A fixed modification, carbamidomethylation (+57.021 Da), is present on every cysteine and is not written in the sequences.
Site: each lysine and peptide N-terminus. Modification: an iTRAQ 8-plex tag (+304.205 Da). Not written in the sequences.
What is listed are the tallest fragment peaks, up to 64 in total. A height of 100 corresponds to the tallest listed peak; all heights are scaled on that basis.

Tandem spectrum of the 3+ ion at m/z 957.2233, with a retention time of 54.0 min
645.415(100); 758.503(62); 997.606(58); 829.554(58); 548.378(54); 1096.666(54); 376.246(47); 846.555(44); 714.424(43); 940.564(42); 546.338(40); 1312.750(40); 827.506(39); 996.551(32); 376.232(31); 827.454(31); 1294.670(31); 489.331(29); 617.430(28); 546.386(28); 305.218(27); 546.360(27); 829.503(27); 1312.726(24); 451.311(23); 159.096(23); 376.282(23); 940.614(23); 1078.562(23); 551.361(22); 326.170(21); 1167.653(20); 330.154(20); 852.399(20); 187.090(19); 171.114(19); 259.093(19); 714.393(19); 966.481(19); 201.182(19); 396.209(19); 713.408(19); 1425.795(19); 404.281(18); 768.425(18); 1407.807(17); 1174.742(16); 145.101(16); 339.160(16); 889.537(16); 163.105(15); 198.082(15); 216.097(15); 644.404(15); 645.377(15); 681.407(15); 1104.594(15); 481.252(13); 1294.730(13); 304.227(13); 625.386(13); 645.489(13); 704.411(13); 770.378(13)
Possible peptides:
1. VFYLLGVDTLVVTNAAGGLNPK [0.90]
Modifications: only the fixed ones
Elemental formula: C119[13C]14H217N31[15N]2O36
Monoisotopic mass: 2868.6574 Da
Share of listed intensity explained: 28%
Bond coverage: 10 of 21
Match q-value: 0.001
Protein's organism: Felis catus
Measured neutral mass: 2868.648 Da
Interpreted peaks: 451.311 = y1 | 548.378 = y2 | 889.537 = y6 | 404.281 = b1 | 714.424 = b3 | 827.506 = b4 | 940.564 = b5 | 997.606 = b6 | 1096.666 = b7 | 1312.750 = b9 | 644.404 = y3-18 | 645.377 = y3-17 | 1294.730 = b9-18 | 1407.807 = b10-18 | 376.282 = a1

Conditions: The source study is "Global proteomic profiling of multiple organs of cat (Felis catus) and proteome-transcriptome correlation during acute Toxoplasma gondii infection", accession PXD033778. This sample is of Felis catus origin. Experimental condition: time: 7 days post-infection. The digestion used trypsin. The instrument used was TripleTOF 5600.